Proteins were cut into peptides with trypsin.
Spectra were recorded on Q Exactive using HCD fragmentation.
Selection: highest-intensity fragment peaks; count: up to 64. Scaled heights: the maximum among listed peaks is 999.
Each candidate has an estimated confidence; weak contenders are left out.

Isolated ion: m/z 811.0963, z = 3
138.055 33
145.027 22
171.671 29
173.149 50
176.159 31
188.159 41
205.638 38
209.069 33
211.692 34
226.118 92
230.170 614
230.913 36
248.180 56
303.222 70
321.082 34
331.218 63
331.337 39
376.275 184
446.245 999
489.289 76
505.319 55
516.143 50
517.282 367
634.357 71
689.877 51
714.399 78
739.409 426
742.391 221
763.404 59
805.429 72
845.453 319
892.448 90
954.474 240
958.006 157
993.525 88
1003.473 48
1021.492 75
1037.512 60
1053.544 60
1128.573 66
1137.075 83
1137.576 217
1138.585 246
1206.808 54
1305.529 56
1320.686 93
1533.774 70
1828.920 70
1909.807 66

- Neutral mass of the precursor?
  M = (m/z − 1.00728) × 3 = 2430.267 Da.

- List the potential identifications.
  (tmt)-TDAPQPDVK(tmt)EEEEEK(tmt), 0.99

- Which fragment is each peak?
  446.25  b2
230.17  whole tag
739.41  y8++
517.28  b3
845.45  y10++
954.47  b7
742.39  b5
376.28  y1
958.01  y12++
226.12  internal-PQ
892.45  y5
993.53  y13++
714.40  a5
489.29  a3
1021.49  y6
805.43  precursor-NH3+++
634.36  y3
303.22  a1
331.22  b1
1053.54  b8
763.40  y4
505.32  y2
689.88  y7++
1003.47  y6-H2O

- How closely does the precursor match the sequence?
  Against the calculated m/z of 811.0984, the error is -2.6 ppm.

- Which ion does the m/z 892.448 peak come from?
  Ion: y5. m/z: 892.448. Corresponds to the last 5 residues (EEEEK), charge 1+.

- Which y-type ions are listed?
  y1, y2, y3, y4, y5, y6, y7, y8, y10, y12 and y13.